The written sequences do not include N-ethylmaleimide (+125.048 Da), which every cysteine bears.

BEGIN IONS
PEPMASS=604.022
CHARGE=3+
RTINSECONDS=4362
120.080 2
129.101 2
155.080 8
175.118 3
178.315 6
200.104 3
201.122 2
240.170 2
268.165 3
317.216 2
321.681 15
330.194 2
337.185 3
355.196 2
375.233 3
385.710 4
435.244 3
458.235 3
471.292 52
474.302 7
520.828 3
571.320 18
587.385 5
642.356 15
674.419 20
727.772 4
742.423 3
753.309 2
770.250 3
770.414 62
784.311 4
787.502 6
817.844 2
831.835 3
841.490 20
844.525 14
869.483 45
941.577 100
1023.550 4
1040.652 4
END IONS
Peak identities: {"175.118": "y1 +R", "375.233": "y3 +SI", "474.302": "y4 +V", "587.385": "y5 +I", "674.419": "y6 +S", "787.502": "y7 +I", "844.525": "y8 +G", "941.577": "y9 +P", "471.292": "y9^2+", "1040.652": "y10 +V", "520.828": "y10^2+", "458.235": "b4", "571.320": "b5 +L", "642.356": "b6 +A", "321.681": "b6^2+", "770.414": "b7 +Q", "385.710": "b7^2+", "869.483": "b8 +V", "435.244": "b8^2+", "1023.550": "b10 +PG", "742.423": "a7", "841.490": "a8", "155.080": "int. PG", "200.104": "int. AQ", "201.122": "int. IS", "268.165": "int. PGI", "355.196": "int. PGIS"}
Proposed peptide: RTAELAQVPGISIVSIR [firm, 99%]
Monoisotopic mass: 1809.0472 Da
Bond coverage: 12 of 16
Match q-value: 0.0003
Order taken from the database: R1-E4, S15-I16

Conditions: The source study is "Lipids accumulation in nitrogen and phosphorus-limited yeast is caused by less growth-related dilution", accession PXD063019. Organisms in this study: Yarrowia lipolytica and Rhodotorula toruloides. Recorded for this sample: strain: IFO0880; material: cells; method: label-free data-dependent acquisition, Orbitrap Fusion Lumos. Peptides were generated by digestion with trypsin. The peptide ions were fragmented by HCD.